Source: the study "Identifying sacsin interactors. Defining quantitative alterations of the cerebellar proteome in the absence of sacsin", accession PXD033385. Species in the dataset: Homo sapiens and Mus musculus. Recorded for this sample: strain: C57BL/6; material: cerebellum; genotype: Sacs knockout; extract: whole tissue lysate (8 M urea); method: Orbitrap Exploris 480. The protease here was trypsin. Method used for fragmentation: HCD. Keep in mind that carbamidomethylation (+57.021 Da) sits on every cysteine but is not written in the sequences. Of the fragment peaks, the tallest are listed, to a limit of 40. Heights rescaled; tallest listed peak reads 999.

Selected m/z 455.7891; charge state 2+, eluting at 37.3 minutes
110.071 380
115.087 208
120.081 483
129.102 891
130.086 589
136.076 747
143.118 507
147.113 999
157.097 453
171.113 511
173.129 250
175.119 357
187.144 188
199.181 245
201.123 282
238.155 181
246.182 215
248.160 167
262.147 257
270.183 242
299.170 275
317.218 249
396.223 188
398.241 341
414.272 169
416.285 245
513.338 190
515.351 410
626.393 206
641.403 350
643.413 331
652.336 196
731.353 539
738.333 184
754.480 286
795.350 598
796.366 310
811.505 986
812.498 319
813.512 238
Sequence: PGLQVVVAK, probability 99%
Modified residues: none
Molecular formula: C42H75N11O11
Monoisotopic mass: 909.5648 Da
Precursor mass error: -1.2 ppm
Matched intensity: 37%
From protein: Small conductance calcium-activated potassium channel protein 1 (KCNN1, Q92952)
Location: 40-48
Organism: Homo sapiens
Measured neutral mass: 909.564 Da
Cleavage: one end was not made by the enzyme
Order not fixed by the main ion series: G2-L3, V7-A8
Assignments:
110.071 380 none
115.087 208 none
120.081 483 none
129.102 891 y1-H2O
130.086 589 y1-NH3
136.076 747 none
143.118 507 none
147.113 999 y1
157.097 453 none
171.113 511 none
173.129 250 none
175.119 357 none
187.144 188 none
199.181 245 none
201.123 282 y2-NH3
238.155 181 none
246.182 215 none
248.160 167 none
262.147 257 none
270.183 242 int(VVA)
299.170 275 int(GLQ)
317.218 249 y3
396.223 188 b4
398.241 341 int(GLQV)
414.272 169 none
416.285 245 y4
513.338 190 none
515.351 410 y5
626.393 206 y6-NH3
641.403 350 none
643.413 331 y6
652.336 196 none
731.353 539 none
738.333 184 none
754.480 286 none
795.350 598 none
796.366 310 none
811.505 986 none
812.498 319 none
813.512 238 y8